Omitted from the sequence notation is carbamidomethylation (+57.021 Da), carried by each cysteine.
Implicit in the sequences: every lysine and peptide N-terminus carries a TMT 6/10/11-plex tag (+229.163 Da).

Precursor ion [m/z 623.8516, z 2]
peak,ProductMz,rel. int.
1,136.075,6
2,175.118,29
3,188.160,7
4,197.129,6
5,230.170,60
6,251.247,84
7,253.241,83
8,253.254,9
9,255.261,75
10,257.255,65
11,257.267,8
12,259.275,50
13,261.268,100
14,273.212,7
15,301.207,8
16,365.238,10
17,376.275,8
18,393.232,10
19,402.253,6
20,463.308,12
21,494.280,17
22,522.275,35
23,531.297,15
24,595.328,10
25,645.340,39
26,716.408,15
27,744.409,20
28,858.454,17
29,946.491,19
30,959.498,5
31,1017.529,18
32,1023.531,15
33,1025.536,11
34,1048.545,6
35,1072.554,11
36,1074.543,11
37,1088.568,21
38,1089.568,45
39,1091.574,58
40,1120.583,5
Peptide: ATENVNTLR (prob. 0.99)
Modifications: only the fixed ones; Molecular formula: C49[13C]4H92N15[15N]O18; Theoretical neutral mass: 1245.6880 Da; Cleavages seen: 8 of 8; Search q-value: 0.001; Source protein: Cilia- and flagella-associated protein 157 (MGAL_10B019205, A0A8B6DUC5); Position in protein: 121-129; Taxon: Mytilus galloprovincialis; Stretches of unproven order: none
Identified fragments: 230.170 [intact tag], 645.340 [b4+], 175.118 [y1+], 744.409 [b5+], 946.491 [y8+], 858.454 [b6+], 531.297 [b3+], 716.408 [y6+], 301.207 [b1+], 273.212 [a1+], 402.253 [b2+], 959.498 [b7+]

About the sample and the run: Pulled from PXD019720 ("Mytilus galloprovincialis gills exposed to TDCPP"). Material from Mytilus galloprovincialis was analysed. Conditions of this sample: run type: fraction series; material: gills; mixed conditions: control, solvent control (acetone) and TDCPP 10 µg/L at 7 and 28 days; extract: high pH reversed-phase peptide fraction; fraction: fraction 2. Digestion was done with trypsin. Spectra were acquired on LTQ Orbitrap Elite.